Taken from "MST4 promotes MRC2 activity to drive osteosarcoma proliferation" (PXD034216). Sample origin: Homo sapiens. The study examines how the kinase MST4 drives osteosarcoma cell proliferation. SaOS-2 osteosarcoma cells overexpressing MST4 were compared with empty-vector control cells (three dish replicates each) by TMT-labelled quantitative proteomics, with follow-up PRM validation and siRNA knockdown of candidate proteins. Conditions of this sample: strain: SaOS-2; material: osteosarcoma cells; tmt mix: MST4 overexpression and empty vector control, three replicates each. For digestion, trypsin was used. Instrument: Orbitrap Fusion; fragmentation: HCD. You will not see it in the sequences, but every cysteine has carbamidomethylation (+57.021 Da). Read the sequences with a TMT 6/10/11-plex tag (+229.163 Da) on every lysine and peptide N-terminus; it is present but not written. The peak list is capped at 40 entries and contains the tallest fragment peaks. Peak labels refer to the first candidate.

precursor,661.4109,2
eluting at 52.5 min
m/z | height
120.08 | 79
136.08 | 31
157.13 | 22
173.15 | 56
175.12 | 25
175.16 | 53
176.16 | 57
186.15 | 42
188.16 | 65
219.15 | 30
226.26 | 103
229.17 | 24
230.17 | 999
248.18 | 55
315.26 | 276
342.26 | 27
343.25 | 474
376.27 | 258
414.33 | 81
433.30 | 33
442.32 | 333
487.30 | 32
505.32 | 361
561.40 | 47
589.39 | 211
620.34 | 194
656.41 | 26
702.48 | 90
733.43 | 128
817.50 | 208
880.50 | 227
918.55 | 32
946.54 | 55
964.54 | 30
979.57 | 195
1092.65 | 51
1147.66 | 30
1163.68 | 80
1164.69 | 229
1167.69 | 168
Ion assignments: {"y1 +K": 376.27, "y2 +E": 505.32, "y3 +D": 620.34, "y4 +I": 733.43, "y5 +F": 880.50, "y6 +V": 979.57, "b1 +L": 343.25, "b2 +V": 442.32, "b3 +F": 589.39, "b4 +I": 702.48, "b5 +D": 817.50, "b6 +E": 946.54, "y2-H2O": 487.30, "a1": 315.26, "a2": 414.33, "a3": 561.40, "a6": 918.55, "imm(F)": 120.08, "intact tag": 230.17}
Likeliest peptide: LVFIDEK
Est. probability: 99%
Close rivals: none close
Modified residues: only the fixed ones | Error: +1.0 ppm | Matched intensity: 78% | Backbone bonds with an ion: 6 of 6 | Protein's organism: Homo sapiens | Measured neutral mass: 1320.807 Da